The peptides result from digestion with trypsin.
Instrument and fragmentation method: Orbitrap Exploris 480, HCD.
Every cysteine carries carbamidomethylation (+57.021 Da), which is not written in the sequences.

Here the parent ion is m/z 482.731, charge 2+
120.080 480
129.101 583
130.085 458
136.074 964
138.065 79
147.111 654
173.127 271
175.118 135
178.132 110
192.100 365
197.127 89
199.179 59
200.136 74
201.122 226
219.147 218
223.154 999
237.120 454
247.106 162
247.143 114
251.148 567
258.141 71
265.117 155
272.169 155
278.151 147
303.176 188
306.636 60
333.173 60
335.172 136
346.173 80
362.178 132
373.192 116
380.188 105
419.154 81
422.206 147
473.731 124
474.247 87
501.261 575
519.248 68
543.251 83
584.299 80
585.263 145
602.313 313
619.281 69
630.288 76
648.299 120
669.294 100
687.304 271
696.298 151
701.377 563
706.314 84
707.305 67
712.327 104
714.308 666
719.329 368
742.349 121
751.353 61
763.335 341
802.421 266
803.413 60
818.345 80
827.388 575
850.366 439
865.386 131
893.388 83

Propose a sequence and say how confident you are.
HIEYSGMK
P(correct): 99%
Alternatives: none

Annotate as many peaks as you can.
- 147.111: y1
- 278.151: y2
- 335.172: y3
- 422.206: y4
- 585.263: y5
- 714.308: y6
- 827.388: y7
- 251.148: b2
- 380.188: b3
- 543.251: b4
- 630.288: b5
- 687.304: b6
- 818.345: b7
- 129.101: y1-18
- 130.085: y1-17
- 696.298: y6-18
- 362.178: b3-18
- 306.636: b5-18^2+
- 669.294: b6-18
- 223.154: a2
- 136.074: Imm-Y

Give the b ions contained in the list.
b2, b3, b4, b5, b6 and b7.